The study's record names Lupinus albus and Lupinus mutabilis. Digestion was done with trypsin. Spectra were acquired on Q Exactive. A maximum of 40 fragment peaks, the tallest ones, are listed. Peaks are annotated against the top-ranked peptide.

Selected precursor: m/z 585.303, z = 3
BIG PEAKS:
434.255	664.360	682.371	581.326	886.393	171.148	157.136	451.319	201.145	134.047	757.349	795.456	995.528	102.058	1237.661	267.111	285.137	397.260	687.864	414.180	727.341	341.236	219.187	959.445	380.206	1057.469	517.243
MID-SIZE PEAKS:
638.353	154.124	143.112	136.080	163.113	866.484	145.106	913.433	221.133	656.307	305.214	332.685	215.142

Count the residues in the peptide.
Residues: 12.

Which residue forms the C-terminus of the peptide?
Aspartate (D)

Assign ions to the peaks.
y4 (517.243), y8 (959.445), b1 +[iTRAQ8plex]-E (434.255), b2 +F (581.326), b3 +T (682.371), b4 +L (795.456), b5 +A (866.484), b6 +E (995.528), b8 +IE (1237.661), b9²⁺ +H (687.864), b3-H2O (664.360), EH internal (267.111), EHF internal (414.180), tag ion (305.214)

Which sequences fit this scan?
[iTRAQ8plex]-EFTLAEIEHFVD (prob. 99%)

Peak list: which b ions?
b1, b2, b3, b4, b5, b6, b8 and b9.